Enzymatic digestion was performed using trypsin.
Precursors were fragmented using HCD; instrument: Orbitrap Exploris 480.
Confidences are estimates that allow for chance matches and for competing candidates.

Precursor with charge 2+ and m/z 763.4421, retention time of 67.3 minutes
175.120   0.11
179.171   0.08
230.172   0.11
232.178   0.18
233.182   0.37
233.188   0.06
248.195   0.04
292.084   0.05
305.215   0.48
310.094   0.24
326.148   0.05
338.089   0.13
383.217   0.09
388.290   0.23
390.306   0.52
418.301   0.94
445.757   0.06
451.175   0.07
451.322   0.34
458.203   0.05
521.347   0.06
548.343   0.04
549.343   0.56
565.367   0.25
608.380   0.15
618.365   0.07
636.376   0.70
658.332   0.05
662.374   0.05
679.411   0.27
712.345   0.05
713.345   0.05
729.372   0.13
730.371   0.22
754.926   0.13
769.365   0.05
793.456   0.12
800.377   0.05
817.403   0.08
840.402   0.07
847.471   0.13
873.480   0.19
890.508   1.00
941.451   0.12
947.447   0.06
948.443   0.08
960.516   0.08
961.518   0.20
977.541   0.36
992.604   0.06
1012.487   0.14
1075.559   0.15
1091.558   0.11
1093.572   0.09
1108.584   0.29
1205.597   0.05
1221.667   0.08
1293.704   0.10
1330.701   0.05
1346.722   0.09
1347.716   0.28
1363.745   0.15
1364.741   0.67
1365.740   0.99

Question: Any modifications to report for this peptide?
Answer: Yes; a TMTpro tag on the N-terminus and a TMTpro tag on K8.

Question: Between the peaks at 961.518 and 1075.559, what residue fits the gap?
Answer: A difference of 114.041 is observed; it matches asparagine (N), residue mass 114.043.

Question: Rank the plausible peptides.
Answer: [TMTpro]-IMSPNNNK[TMTpro]
Conf.: 99%

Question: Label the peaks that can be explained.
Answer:
305.215: tag ion
326.148: PNN internal
390.306: a1
418.301: b1
445.757: y5(2+)
451.322: y1
521.347: a2
548.343: y2-NH3
549.343: b2
565.367: y2
608.380: a3
618.365: b3-H2O
636.376: b3
679.411: y3
754.926: parent-NH3(2+)
793.456: y4
847.471: b5
873.480: y5-NH3
890.508: y5
960.516: y6-NH3
961.518: b6
977.541: y6
1075.559: b7
1091.558: y7-NH3
1108.584: y7

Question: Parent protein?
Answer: Tyrosine-protein kinase BAZ1B (Baz1b, Q9Z277), residues 372 to 379.